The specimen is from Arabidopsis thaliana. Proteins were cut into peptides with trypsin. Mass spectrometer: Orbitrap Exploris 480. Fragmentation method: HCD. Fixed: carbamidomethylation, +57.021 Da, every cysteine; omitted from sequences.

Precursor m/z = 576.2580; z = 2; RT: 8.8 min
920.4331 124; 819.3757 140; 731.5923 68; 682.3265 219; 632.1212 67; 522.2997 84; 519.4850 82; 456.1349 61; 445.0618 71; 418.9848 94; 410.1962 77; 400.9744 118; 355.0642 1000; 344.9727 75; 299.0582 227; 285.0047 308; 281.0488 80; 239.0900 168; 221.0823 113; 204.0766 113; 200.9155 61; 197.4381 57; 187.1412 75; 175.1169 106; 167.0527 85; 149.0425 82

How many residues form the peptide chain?
Its length is 9 residues.

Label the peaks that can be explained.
{"175.1169": "y1", "522.2997": "y4", "682.3265": "y5", "410.1962": "y6++", "920.4331": "y7", "204.0766": "a2"}

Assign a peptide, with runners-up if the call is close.
- CATHCYIAR - 0.99